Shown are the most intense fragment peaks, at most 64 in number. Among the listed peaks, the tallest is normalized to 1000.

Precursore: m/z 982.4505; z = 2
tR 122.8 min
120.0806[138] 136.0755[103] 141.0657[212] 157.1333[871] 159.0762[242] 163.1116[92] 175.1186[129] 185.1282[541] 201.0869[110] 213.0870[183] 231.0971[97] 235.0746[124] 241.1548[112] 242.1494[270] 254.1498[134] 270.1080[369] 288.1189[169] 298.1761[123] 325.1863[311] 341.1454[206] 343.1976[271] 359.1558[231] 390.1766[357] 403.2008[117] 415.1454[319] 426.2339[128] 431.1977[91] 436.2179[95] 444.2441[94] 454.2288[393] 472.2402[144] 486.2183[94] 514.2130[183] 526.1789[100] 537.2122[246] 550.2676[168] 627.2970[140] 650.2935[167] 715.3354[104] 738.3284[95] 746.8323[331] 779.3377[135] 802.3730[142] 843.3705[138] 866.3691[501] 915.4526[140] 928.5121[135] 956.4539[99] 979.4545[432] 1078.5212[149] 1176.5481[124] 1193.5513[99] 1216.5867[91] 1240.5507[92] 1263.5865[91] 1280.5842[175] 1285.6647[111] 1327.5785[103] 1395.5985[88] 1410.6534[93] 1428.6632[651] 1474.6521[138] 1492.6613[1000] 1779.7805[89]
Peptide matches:
1. AIGTEPDSDVLSEIM[Oxidation]HSF | firm
Modified residues: oxidation on M15 | Precursor error: -0.8 ppm | Share of listed intensity explained: 76% | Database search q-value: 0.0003 | Measured neutral mass: 1962.886 Da | Order not shown by the fragments: A1-I2, H16-F18
Fragment matches:
y13: 1492.6613
a2: 157.1333
y13-64: 1428.6632
b2: 185.1282
y7: 866.3691
y8: 979.4545
b5-18: 454.2288
internal GTE-18: 270.1080
y3: 390.1766
y13^2: 746.8323
internal PDSD: 415.1454
b4-18: 325.1863
b4: 343.1976
b3: 242.1494
y4: 537.2122
internal GT: 159.0762
internal GT-18: 141.0657
internal PD: 213.0870
internal PDSDV: 514.2130
y11: 1280.5842
internal GTE: 288.1189
y5: 650.2935
y9: 1078.5212
b5: 472.2402
y7-64: 802.3730
internal PDSDVL: 627.2970
y8-64: 915.4526
immonium F: 120.0806
y13-18: 1474.6521
y6: 779.3377
y6-64: 715.3354
y10: 1193.5513
internal TE: 231.0971
a5: 444.2441
y11-64: 1216.5867
y16: 1779.7805
y12: 1395.5985

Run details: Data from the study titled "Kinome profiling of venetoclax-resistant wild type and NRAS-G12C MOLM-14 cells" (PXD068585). Sample from Homo sapiens. Conditions of this sample: strain: MOLM-14; material: cells; genotype: NRAS G12C; extract: multiplexed kinase inhibitor bead enrichment. The protease here was trypsin. Recorded with HCD fragmentation (instrument: Q Exactive HF).